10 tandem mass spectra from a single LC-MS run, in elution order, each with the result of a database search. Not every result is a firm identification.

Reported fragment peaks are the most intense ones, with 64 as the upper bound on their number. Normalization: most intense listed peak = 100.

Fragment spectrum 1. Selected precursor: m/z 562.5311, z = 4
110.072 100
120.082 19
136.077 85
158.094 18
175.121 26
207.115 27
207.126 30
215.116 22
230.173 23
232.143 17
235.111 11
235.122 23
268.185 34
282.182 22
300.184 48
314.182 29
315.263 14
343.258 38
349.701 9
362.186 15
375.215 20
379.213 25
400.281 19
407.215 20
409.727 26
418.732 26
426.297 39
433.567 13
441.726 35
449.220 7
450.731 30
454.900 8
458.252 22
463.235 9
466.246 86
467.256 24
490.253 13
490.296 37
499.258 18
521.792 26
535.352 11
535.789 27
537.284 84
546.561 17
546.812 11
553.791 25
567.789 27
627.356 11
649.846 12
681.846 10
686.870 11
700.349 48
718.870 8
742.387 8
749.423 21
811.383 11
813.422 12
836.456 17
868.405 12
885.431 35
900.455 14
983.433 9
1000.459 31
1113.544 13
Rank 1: (+229.16)-LM(+15.99)HADSPHLDGQYASFGR, probability 99%
Monoisotopic mass: 2246.0741 Da; Bonds covered: 16 of 17; Protein match: Peptidyl-prolyl cis-trans isomerase (Dhaf_2997, B8FYU7); Precursor neutral mass: 2246.095 Da
Identified fragments:
110.07	imm. H
120.08	imm. F
136.08	imm. Y
158.09	y1-NH3
175.12	y1
207.12	int YA-CO
207.13	int PH-CO
215.12	y2-NH3
230.17	intact tag
232.14	y2
235.11	int YA
235.12	int PH
314.18	b3²⁺
315.26	a1
343.26	b1
349.70	b4²⁺
362.19	y3-NH3
379.21	y3
407.22	b5²⁺
426.30	b2-CH4SO
441.73	b6-H2O²⁺
449.22	y4-NH3
450.73	b6²⁺
454.90	b10³⁺
463.24	int PHLD
466.25	y4
490.25	b7-H2O²⁺
490.30	b2
499.26	b7²⁺
537.28	y5
567.79	b8²⁺
627.36	b3
681.85	b10²⁺
700.35	y6
749.42	b5-CH4SO
811.38	y7-NH3
813.42	b5
836.46	b6-CH4SO
868.41	y8-NH3
885.43	y8
900.46	b6
983.43	y9-NH3
1000.46	y9
1113.54	y10

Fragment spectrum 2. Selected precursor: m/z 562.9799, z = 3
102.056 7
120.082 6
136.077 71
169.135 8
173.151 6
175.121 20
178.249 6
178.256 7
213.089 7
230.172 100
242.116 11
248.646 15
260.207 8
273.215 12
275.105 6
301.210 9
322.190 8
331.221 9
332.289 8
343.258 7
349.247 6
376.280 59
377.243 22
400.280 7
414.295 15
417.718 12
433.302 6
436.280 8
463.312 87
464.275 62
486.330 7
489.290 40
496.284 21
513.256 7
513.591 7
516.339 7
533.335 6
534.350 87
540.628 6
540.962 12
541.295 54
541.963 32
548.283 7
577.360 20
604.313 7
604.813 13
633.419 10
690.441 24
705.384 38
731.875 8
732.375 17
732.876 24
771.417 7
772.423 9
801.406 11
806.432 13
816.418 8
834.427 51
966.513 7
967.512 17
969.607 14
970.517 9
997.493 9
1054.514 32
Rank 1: (+229.16)-FSP(+15.99)QEYGVASK(+229.16), probability 75%
Precursor neutral mass: 1685.918 Da
Identified fragments:
102.06	imm. E
120.08	imm. F
136.08	imm. Y
230.17	intact tag
242.12	int P(+15.99)Q
349.25	a1
376.28	y1
377.24	b1
436.28	a2
463.31	y2
464.28	b2
516.34	y3-H2O
534.35	y3
633.42	y4
690.44	y5
705.38	b4
806.43	a5
816.42	b5-H2O
834.43	b5
997.49	b6
1054.51	b7

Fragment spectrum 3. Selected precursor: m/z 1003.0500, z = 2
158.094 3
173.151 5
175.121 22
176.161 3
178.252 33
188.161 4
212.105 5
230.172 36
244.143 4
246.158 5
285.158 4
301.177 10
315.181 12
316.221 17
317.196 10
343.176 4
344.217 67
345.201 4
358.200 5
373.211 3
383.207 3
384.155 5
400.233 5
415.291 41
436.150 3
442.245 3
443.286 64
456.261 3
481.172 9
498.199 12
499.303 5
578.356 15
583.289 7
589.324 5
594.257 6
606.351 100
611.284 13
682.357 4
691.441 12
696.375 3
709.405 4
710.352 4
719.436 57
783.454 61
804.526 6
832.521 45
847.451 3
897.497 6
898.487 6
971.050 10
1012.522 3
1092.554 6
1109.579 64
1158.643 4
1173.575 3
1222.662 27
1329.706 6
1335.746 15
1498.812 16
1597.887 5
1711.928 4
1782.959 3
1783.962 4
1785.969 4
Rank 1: (+229.16)-NVYILPNN(+0.98)GNIVM(+15.99)AAR, probability 90%; (+229.16)-NVYILPN(+0.98)NGNIVM(+15.99)AAR, probability 5%
Monoisotopic mass: 2004.0665 Da; Bonds covered: 10 of 15; Protein match: Dak phosphatase (Dhaf_3837, B8FS65); Precursor neutral mass: 2004.085 Da
Identified fragments, taking the likeliest candidate:
158.09	y1-NH3
175.12	y1
212.11	int PN
230.17	intact tag
246.16	y2
285.16	int GNI
316.22	a1
317.20	y3
344.22	b1
384.16	int PNN(+0.98)G
400.23	y4-CH4SO
415.29	a2
443.29	b2
498.20	int PNN(+0.98)GN
499.30	y5-CH4SO
578.36	a3
589.32	b3-NH3
606.35	b3
611.28	int PNN(+0.98)GNI
691.44	a4
719.44	b4
783.45	y8-CH4SO
804.53	a5
832.52	b5
847.45	y8
898.49	y9-CH4SO
971.05	parent-CH4SO²⁺
1012.52	y10-CH4SO
1109.58	y11-CH4SO
1158.64	b8
1173.58	y11
1222.66	y12-CH4SO
1329.71	b10
1335.75	y13-CH4SO
1498.81	y14-CH4SO
1597.89	y15-CH4SO

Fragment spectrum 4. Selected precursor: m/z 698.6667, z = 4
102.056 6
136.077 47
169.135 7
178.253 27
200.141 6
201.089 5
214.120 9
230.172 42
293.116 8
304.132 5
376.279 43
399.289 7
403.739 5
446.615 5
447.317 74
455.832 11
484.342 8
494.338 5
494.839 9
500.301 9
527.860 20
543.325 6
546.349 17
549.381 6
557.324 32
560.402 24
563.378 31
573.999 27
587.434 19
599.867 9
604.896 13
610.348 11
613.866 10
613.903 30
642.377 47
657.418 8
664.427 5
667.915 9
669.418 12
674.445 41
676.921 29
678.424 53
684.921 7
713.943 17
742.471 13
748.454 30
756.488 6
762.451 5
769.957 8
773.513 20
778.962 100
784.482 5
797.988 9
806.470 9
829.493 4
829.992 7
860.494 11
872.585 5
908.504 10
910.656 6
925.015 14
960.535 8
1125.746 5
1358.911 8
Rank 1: unidentified
Precursor neutral mass: 2790.638 Da

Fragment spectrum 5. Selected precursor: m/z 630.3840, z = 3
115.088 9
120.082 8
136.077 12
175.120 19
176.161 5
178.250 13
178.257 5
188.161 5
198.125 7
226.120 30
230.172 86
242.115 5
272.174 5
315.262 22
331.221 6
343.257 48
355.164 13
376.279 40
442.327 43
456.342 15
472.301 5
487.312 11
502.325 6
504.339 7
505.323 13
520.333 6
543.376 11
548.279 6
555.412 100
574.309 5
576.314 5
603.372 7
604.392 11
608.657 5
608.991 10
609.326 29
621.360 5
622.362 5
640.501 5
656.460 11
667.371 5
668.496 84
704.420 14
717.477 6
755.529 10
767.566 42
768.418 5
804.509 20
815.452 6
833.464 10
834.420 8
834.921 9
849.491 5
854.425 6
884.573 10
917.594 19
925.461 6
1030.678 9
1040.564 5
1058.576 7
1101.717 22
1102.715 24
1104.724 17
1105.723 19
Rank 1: (+229.16)-IVLIVPQETM(+31.99)QK(+229.16), probability 90%
Monoisotopic mass: 1888.1109 Da; Bonds covered: 9 of 11; Protein match: Transcriptional regulator, PadR-like family (Dhaf_0838, B8FX15); Precursor neutral mass: 1888.130 Da
Identified fragments:
230.17	intact tag
315.26	a1
343.26	b1
355.16	int PQE
376.28	y1
442.33	b2
487.31	y2-NH3
504.34	y2
555.41	b3
640.50	a4
667.37	y3
668.50	b4
767.57	b5
768.42	y4

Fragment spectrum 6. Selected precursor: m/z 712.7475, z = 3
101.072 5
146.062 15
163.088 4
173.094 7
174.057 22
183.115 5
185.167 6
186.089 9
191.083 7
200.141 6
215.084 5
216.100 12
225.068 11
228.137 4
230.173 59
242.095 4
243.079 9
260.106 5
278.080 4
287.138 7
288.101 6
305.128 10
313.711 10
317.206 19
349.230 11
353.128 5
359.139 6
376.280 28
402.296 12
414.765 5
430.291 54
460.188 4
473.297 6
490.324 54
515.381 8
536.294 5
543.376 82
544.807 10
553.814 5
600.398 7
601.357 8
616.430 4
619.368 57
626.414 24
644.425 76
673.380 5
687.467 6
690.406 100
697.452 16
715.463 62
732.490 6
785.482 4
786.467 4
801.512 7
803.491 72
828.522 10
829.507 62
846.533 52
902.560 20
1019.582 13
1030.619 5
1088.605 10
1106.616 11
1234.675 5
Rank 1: (+229.16)-SIITANW(+3.99)SQVIAENK(+229.16), probability 90%
Monoisotopic mass: 2135.1992 Da; Bonds covered: 14 of 14; Protein match: Trigger factor domain protein (Dhaf_0732, B8FW10); Precursor neutral mass: 2135.221 Da
Identified fragments:
101.07	imm. Q
173.09	int TA
186.09	int AN
200.14	int QV-CO
216.10	int SQ
228.14	int QV
230.17	intact tag
287.14	int TAN
305.13	int NW(+3.99)
317.21	b1
376.28	y1
402.30	a2
430.29	b2
473.30	y2-NH3
490.32	y2
515.38	a3
543.38	b3
601.36	y3-H2O
616.43	a4
619.37	y3
626.41	b4-H2O
644.43	b4
673.38	y4-NH3
687.47	a5
690.41	y4
697.45	b5-H2O
715.46	b5
785.48	y5-H2O
786.47	y5-NH3
801.51	a6
803.49	y5
829.51	b6
902.56	y6
1019.58	b7
1030.62	y7
1088.61	b8-H2O
1106.62	b8
1234.68	b9

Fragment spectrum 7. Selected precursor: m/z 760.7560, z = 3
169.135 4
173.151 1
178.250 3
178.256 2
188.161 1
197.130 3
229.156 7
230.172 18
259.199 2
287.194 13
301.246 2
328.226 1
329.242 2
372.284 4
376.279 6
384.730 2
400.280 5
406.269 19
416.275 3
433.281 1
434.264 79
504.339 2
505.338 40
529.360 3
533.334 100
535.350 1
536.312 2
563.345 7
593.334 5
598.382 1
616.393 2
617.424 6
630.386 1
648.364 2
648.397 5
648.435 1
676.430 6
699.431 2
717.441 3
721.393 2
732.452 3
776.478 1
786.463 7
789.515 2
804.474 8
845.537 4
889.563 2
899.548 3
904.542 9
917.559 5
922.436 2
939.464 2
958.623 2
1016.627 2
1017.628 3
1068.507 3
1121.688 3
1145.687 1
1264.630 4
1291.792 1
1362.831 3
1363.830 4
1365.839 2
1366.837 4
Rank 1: (+229.16)-VSISTSLVPVEW(+31.99)QGC(+57.02)K(+229.16), probability 40%
Precursor neutral mass: 2279.246 Da
Identified fragments:
230.17	intact tag
301.25	a1
329.24	b1
376.28	y1
416.28	b2
529.36	b3
536.31	y2
593.33	y3
598.38	b4-H2O
616.39	b4
699.43	b5-H2O
717.44	b5
721.39	y4
776.48	a6
786.46	b6-H2O
804.47	b6
889.56	a7
899.55	b7-H2O
917.56	b7
922.44	y5-NH3
939.46	y5
1016.63	b8
1068.51	y6
1264.63	y8

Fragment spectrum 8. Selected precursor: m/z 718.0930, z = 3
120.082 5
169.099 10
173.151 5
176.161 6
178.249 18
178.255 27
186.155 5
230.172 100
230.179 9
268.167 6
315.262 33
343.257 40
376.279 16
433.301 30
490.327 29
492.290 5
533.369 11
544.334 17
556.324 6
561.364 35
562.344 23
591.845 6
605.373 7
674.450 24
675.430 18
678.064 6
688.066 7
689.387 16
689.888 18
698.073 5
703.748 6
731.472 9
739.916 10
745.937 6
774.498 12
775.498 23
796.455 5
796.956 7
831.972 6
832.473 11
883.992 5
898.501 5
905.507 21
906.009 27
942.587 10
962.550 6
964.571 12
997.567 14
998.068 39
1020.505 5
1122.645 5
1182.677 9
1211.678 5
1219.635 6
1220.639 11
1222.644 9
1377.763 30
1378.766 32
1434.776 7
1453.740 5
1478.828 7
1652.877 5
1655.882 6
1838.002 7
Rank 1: no reliable match
Precursor neutral mass: 2151.257 Da

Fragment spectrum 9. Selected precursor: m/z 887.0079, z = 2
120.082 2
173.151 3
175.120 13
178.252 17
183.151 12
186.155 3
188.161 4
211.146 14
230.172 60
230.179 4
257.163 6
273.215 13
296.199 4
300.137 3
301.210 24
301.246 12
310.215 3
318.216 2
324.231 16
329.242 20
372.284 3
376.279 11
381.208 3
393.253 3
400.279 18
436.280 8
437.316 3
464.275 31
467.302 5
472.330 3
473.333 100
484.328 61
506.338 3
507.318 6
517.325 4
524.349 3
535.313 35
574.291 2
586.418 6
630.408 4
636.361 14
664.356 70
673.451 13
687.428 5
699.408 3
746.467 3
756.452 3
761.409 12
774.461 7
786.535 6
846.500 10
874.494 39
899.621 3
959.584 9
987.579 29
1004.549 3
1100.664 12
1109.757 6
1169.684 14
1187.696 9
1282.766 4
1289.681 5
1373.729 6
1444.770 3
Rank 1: (+229.16)-VAPW(+15.99)TGFLGDPIVR, probability 35%
Precursor neutral mass: 1772.001 Da
Identified fragments:
120.08	imm. F
175.12	y1
230.17	intact tag
257.16	y2-NH3
301.25	a1
329.24	b1
372.28	a2
400.28	b2
467.30	y4-NH3
484.33	y4
699.41	b4
1004.55	b7
1289.68	b10
1373.73	y12
1444.77	y13

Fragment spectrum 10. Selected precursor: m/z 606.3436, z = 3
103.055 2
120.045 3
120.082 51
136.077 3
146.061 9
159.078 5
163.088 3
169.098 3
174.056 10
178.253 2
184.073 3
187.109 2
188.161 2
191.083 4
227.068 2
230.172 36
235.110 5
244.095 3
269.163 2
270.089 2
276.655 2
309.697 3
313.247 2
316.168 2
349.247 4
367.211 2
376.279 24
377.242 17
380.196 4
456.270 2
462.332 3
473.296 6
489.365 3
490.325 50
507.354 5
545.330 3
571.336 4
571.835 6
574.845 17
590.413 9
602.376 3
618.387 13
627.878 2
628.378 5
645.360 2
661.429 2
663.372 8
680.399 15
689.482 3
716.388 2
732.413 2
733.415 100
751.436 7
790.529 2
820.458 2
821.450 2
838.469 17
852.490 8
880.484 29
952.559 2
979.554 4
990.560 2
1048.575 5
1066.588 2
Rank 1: (+229.16)-FLQDFVSAW(+3.99)NK(+229.16), probability 90%
Monoisotopic mass: 1815.9925 Da; Bonds covered: 9 of 10; Protein match: Catalase-peroxidase (katG, Q24YU1); Precursor neutral mass: 1816.009 Da
Identified fragments:
120.08	imm. F
159.08	int SA
169.10	int VS-H2O
187.11	int VS
230.17	intact tag
244.10	int QD
349.25	a1
376.28	y1
377.24	b1
462.33	a2
473.30	y2-NH3
490.33	b2
618.39	b3
663.37	y3-NH3
680.40	y3
716.39	b4-NH3
733.42	b4
751.44	y4
820.46	y5-H2O
821.45	y5-NH3
838.47	y5
852.49	a5
880.48	b5
979.55	b6
1048.58	b7-H2O
1066.59	b7

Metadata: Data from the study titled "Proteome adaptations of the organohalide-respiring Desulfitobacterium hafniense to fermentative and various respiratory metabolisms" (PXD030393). Material from Desulfitobacterium hafniense DCB-2 was analysed. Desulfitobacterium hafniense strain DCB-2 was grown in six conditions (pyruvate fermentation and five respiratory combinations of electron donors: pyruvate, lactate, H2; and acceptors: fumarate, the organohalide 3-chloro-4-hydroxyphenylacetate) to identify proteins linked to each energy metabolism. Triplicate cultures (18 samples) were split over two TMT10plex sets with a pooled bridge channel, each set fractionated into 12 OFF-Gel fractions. The sample: strain: DCB-2; material: cells; extract: OFF-Gel peptide fraction; fraction: 07. Protease for the digest: trypsin. Precursors were fragmented using HCD; instrument: Orbitrap Fusion Lumos.